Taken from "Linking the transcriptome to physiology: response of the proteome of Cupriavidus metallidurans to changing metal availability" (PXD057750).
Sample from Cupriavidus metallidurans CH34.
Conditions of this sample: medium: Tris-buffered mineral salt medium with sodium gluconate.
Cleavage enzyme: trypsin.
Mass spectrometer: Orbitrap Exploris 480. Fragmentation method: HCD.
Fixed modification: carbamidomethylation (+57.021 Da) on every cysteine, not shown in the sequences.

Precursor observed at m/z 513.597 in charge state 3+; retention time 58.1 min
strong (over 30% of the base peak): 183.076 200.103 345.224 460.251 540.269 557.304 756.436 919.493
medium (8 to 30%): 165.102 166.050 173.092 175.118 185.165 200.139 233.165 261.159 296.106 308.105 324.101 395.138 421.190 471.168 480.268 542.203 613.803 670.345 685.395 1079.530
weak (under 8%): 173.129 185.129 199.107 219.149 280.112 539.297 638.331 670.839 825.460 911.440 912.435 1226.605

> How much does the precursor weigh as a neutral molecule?
The m/z less the proton mass (1.00728), all multiplied by 3, is 1537.769 Da.

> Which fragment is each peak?
y1 at 175.118, y3 at 345.224, y5 at 557.304, y6 at 685.395, y7 at 756.436, y8 at 919.493, y10 at 1226.605, y10 2+ at 613.803, y11 2+ at 670.345, b2 at 200.103, b4 at 460.251, b9 at 1079.530, b9 2+ at 540.269, b2-NH3 at 183.076, internal AK at 200.139, internal IF-CO at 233.165, internal IF at 261.159, internal FC-CO at 280.112, internal CY-CO at 296.106, internal FC at 308.105, internal CY at 324.101, internal CYA at 395.138, internal IFC at 421.190, internal FCY at 471.168, internal FCYA at 542.203

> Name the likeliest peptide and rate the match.
AQIFCYAKPN[Deamidated]AVR
Match confidence: 99%

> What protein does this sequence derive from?
Penicillin amidase (Peptidase S45) (Rmet_5635, Q1LBI2), residues 188 to 200.

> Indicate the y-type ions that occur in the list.
y1, y3, y5, y6, y7, y8, y10 and y11.

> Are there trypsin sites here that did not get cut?
Missed sites: 0.